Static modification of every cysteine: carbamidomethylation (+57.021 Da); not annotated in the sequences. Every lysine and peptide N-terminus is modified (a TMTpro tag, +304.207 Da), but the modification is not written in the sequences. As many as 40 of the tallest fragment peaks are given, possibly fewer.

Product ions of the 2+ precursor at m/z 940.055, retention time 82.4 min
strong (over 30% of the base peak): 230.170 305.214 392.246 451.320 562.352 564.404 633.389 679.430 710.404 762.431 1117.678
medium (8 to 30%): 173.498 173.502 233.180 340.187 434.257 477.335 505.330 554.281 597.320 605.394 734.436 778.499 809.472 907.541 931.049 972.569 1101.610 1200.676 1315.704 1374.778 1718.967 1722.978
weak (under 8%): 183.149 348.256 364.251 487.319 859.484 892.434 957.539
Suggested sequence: SLGAEPLEVDLK
Estimated probability: 99%
Runners-up: nothing close
Calculated monoisotopic mass: 1878.0959 Da | Backbone bonds with an ion: 11 of 11 | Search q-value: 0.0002
Peak identities:
y1	451.32
y2	564.40
y3	679.43
y4	778.50
y5	907.54
y7	1117.68
y10	1374.78
b1	392.25
b2	505.33
b3	562.35
b4	633.39
b5	762.43
b6	859.48
b7	972.57
b8	1101.61
b9	1200.68
b10	1315.70
b2-H2O	487.32
a1	364.25
a2	477.34
a4	605.39
a5	734.44
precursor-H2O++	931.05
EPL internal	340.19
PLEVD internal	554.28
cleaved tag	305.21

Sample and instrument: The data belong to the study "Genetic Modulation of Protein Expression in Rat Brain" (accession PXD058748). The sample derives from Rattus norvegicus. Experimental condition: material: whole brain. Protease used: trypsin. Mass spectrometer: Orbitrap Fusion. Fragmentation method: HCD.